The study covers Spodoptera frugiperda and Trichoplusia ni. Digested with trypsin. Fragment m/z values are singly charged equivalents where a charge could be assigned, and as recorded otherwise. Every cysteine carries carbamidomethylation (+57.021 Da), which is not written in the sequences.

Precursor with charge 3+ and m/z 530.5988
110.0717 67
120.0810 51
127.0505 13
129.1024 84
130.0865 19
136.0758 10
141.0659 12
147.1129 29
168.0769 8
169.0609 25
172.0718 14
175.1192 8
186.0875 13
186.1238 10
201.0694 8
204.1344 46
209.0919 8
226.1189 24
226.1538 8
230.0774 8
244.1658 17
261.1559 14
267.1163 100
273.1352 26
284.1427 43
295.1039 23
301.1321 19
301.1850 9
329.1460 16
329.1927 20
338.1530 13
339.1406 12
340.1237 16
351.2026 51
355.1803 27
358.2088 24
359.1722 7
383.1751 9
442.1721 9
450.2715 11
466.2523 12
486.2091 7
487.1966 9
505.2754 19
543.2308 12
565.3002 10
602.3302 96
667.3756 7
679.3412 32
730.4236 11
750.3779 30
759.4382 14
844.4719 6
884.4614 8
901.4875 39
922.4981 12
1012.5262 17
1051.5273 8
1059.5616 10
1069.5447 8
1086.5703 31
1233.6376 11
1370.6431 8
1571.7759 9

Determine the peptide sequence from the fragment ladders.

Taking the precursor at m/z 530.5988 with its charge of 3+, we get a neutral mass of 1588.775 Da.

y ladder from the C-terminus, baseline water + proton = 19.018:
y1 147.1129: +128.0951 = K
y2 244.1658: +97.0529 = P
y3 301.1850: +57.0192 = G
y4 358.2088: +57.0238 = G
y5 505.2754: +147.0666 = F
y6 602.3302: +97.0548 = P
y7 730.4236: +128.0934 = K
y8 844.4719: +114.0483 = N
y9 901.4875: +57.0156 = G
y11 1086.5703: +185.0828 = possibly A + N, or G + Q
y12 1233.6376: +147.0673 = F
Spacing between the final y ion and MH+: 356.14 = a gap (residues unknown)

Combined: {356.14}F{185.0828}GNKPFGGPK. These steps give only the mass of each gap.

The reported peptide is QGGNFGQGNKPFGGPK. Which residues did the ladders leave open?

QGGN accounts for the 356.14 gap (calc. 356.144).
GQ accounts for the 185.0828 gap (calc. 185.080).
Its calculated mass is 1588.775 Da, and the precursor gives 1588.775.

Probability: 99%
Matched peaks: {"147.1129": "y1", "244.1658": "y2", "301.1850": "y3", "358.2088": "y4", "505.2754": "y5", "602.3302": "y6", "730.4236": "y7", "844.4719": "y8", "901.4875": "y9", "1086.5703": "y11", "1233.6376": "y12", "186.0875": "b2", "129.1024": "y1-H2O", "130.0865": "y1-NH3", "226.1538": "y2-H2O", "884.4614": "y9-NH3", "1012.5262": "y10-NH3", "1069.5447": "y11-NH3", "168.0769": "b2-H2O", "169.0609": "b2-NH3", "339.1406": "b4-H2O", "340.1237": "b4-NH3", "486.2091": "b5-H2O", "487.1966": "b5-NH3", "543.2308": "b6-H2O", "359.1722": "internal PFGG", "120.0810": "immonium F"}